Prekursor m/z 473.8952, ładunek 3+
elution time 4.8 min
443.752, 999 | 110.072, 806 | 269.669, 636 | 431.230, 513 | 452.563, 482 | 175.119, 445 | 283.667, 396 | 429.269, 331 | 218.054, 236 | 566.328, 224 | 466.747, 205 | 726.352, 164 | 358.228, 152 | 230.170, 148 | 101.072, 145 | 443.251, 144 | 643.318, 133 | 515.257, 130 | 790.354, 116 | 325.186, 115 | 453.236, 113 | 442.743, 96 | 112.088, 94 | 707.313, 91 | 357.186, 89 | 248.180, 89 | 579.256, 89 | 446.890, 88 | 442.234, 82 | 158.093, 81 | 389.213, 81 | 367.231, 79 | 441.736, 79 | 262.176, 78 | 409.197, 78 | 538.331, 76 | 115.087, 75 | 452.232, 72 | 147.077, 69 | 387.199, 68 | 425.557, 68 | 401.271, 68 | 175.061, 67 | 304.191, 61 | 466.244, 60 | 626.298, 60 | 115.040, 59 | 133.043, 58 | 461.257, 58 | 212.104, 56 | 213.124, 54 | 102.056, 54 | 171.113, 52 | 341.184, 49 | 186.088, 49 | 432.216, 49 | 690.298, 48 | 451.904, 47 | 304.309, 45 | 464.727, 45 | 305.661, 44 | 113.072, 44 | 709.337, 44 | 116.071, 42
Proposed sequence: (tmt)-QAHM(ox)QQM(ox)ER
Posterior probability: 0.99
Alternatives: -
Formula: C53[13C]4H95N18[15N]O19S2
Monoisotopic mass: 1418.6598 Da
Error: +2.8 ppm
Matched intensity: 45%
Backbone bonds with an ion: 6 of 8
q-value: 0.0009
Order taken from the database: Q6-E8
Identified fragments:
443.752, 999 "?" | 110.072, 806 "imm(H)" | 269.669, 636 "?" | 431.230, 513 "?" | 452.563, 482 "precursor-CH4SO 3+" | 175.119, 445 "y(1)" | 283.667, 396 "b(3) 2+" | 429.269, 331 "b(2)" | 218.054, 236 "?" | 566.328, 224 "b(3)" | 466.747, 205 "?" | 726.352, 164 "?" | 358.228, 152 "b(1)" | 230.170, 148 "whole tag" | 101.072, 145 "imm(Q)" | 443.251, 144 "?" | 643.318, 133 "y(5)-CH4SO" | 515.257, 130 "y(4)-CH4SO" | 790.354, 116 "y(6)-CH4SO" | 325.186, 115 "?" | 453.236, 113 "?" | 442.743, 96 "?" | 112.088, 94 "imm(R-NH3)" | 707.313, 91 "y(5)" | 357.186, 89 "b(4) 2+" | 248.180, 89 "?" | 579.256, 89 "y(4)" | 446.890, 88 "?" | 442.234, 82 "?" | 158.093, 81 "y(1)-NH3" | 389.213, 81 "?" | 367.231, 79 "?" | 441.736, 79 "?" | 262.176, 78 "?" | 409.197, 78 "?" | 538.331, 76 "a(3)" | 115.087, 75 "?" | 452.232, 72 "?" | 147.077, 69 "?" | 387.199, 68 "y(3)-CH4SO" | 425.557, 68 "?" | 401.271, 68 "a(2)" | 175.061, 67 "?" | 304.191, 61 "?" | 466.244, 60 "?" | 626.298, 60 "?" | 115.040, 59 "?" | 133.043, 58 "?" | 461.257, 58 "?" | 212.104, 56 "?" | 213.124, 54 "?" | 102.056, 54 "imm(E)" | 171.113, 52 "?" | 341.184, 49 "?" | 186.088, 49 "?" | 432.216, 49 "?" | 690.298, 48 "y(5)-NH3" | 451.904, 47 "?" | 304.309, 45 "?" | 464.727, 45 "?" | 305.661, 44 "?" | 113.072, 44 "?" | 709.337, 44 "?" | 116.071, 42 "?"

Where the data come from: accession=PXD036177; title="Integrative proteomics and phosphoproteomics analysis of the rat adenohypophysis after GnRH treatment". Taxon: Rattus norvegicus. Conditions of this sample: material: adenohypophysis; multiplexed conditions: negative control and GnRH (gonadorelin) treated. Proteolysis: trypsin. The instrument in this experiment was Q Exactive HF; ions were fragmented by HCD.